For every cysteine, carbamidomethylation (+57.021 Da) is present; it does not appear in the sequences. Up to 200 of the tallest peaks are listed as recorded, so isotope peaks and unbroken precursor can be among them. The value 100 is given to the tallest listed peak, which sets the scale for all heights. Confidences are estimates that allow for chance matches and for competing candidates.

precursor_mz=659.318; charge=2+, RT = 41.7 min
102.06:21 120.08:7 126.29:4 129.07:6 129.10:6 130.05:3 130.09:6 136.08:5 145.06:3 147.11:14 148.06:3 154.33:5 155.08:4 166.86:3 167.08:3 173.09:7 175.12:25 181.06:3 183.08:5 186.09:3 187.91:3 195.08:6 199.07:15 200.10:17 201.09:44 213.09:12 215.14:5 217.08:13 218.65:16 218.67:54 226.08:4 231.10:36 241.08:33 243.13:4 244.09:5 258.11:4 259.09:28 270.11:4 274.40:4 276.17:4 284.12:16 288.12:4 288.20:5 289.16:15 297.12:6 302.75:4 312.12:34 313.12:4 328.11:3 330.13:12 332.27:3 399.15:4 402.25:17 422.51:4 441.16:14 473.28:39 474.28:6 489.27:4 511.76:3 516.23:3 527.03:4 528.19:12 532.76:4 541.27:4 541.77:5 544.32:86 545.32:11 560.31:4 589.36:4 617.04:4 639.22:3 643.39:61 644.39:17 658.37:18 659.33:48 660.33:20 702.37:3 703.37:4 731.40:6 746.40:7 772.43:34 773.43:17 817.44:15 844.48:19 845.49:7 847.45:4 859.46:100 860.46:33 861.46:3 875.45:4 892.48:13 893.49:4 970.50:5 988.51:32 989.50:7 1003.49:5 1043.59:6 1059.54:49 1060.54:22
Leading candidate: EEAESEVAALNR (confidence 99%)
Elemental formula: C53H88N16O23; Monoisotopic mass: 1316.6208 Da; Explained intensity: 63%; Cleavages seen: 10 of 11; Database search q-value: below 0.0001
Peak annotations: y(1) (175.12), y(2) (289.16), y(3) (402.25), y(4) (473.28), y(5) (544.32), y(6) (643.39), y(7) (772.43), y(8) (859.46), y(9) (988.51), y(10) (1059.54), b(2) (259.09), b(3) (330.13), b(2)-H2O (241.08), b(3)-H2O (312.12), b(4)-H2O (441.16), b(5)-H2O (528.19), a(1) (102.06), a(2) (231.10), EA-CO internal (173.09), EA-H2O internal (183.08), ES-H2O internal (199.07), EA internal (201.09), ES internal (217.08), AES-H2O internal (270.11), AES internal (288.12), b(3)-H2O iso1 (313.12), y(4) iso1 (474.28), y(5) iso1 (545.32), y(6) iso1 (644.39), y(7) iso1 (773.43), y(8) iso1 (860.46), y(10) iso1 (1060.54)

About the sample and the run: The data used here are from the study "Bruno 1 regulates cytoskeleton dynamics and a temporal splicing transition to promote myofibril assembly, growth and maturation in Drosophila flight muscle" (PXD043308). The biological material was derived from Drosophila melanogaster. The sample: material: flight muscle. Digestion was done with trypsin. Run on Q Exactive HF, fragmented with HCD.